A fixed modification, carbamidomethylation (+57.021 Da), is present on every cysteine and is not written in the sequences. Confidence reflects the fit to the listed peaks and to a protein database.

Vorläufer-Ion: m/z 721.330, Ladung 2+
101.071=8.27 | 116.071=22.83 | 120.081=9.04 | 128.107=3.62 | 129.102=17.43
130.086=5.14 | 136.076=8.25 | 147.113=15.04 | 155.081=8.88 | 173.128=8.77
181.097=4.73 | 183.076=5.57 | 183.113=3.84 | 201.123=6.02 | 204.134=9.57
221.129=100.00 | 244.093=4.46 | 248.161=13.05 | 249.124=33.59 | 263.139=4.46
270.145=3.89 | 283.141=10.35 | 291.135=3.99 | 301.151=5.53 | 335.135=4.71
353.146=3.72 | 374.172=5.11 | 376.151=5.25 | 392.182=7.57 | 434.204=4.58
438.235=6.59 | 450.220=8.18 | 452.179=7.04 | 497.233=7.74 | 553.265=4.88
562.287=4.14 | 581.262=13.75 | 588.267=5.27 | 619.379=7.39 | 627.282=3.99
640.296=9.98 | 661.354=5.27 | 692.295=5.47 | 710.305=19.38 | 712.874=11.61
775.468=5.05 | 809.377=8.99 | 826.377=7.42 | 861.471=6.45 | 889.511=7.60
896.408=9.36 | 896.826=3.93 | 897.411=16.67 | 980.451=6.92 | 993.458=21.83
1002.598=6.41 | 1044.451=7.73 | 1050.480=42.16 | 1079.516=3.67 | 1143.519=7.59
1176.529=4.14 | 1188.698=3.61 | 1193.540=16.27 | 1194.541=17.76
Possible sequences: {"TFE(+14.02)GPSVEMSDTK": "fairly confident, 90%"}
Elemental formula: C61H96N14O24S | Bonds covered: 10 of 12
Matched peaks: 120.081 (imm(F)), 129.102 (y1-H2O), 130.086 (y1-NH3), 147.113 (y1), 155.081 (internal-GP), 221.129 (a2), 248.161 (y2), 249.124 (b2), 263.139 (internal-FE(+14.02)-CO), 291.135 (internal-FE(+14.02)), 374.172 (b3-H2O), 392.182 (b3), 450.220 (y4), 497.233 (y9^2), 581.262 (y5), 588.267 (y11-H2O^2), 692.295 (y6-H2O), 710.305 (y6), 809.377 (y7), 896.408 (y8), 993.458 (y9), 1050.480 (y10), 1193.540 (y11), 1194.541 (y11 isotope)

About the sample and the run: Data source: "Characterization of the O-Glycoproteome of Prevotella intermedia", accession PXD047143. Sample: Prevotella intermedia ATCC 25611 = DSM 20706. Recorded for this sample: strain: ATCC 25611. The protein sample was treated with trypsin for digestion. Acquisition instrument: Orbitrap Fusion Lumos.